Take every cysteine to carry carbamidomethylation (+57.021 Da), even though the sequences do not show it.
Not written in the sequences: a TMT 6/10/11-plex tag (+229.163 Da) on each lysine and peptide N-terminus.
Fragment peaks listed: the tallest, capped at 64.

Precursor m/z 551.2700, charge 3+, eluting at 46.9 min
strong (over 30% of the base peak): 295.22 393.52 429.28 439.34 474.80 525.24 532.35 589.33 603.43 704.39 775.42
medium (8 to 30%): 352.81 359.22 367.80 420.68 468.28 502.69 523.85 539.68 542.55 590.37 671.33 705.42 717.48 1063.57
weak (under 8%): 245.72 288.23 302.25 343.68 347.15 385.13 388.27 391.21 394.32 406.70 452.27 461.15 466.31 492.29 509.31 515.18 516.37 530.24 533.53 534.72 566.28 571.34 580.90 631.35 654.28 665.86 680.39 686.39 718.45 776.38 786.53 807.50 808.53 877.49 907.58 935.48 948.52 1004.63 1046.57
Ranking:
#1 YPLNCADPTSER: 99%
Mods: only the fixed ones
Explained intensity: 64%
Cleavages seen: 7 of 11
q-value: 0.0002
Protein: Tyrosine-protein phosphatase non-receptor type 11 (PTPN11, Q06124)
Taxon: Homo sapiens
Precursor neutral mass: 1650.788 Da
Residues whose order the peaks leave open: Y1-L3, S10-R12
Peak assignments: 295.22 (y5++); 352.81 (y6++); 359.22 (b4++); 388.27 (y7++); 391.21 (y3); 439.34 (b5++); 468.28 (y8++); 474.80 (b6++); 492.29 (y4); 525.24 (y9++); 532.35 (b7++); 571.34 (y5-H2O); 580.90 (b8++); 589.33 (y5); 590.37 (y5 13C); 603.43 (b3); 631.35 (b9++); 686.39 (y6-H2O); 704.39 (y6); 705.42 (y6 13C); 717.48 (b4); 718.45 (b4 13C); 775.42 (y7); 776.38 (y7 13C); 877.49 (b5); 935.48 (y8); 948.52 (b6); 1046.57 (b7-NH3); 1063.57 (b7)

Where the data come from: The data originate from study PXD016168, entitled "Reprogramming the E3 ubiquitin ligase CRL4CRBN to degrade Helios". Organism: Homo sapiens. Sample details: run type: fraction series; strain: Jurkat; material: cells; health: T-cell acute lymphoblastic leukemia cell line; time: 4 hours; tmt channels: vehicle (DMSO) x3, ALV1 1 µM, ALV2 1 µM; fraction: 23. The enzyme used for digestion was trypsin. Mass spectrometer: Orbitrap Fusion Lumos. Fragmentation method: CID. Fragment tolerance: 0.5 m/z.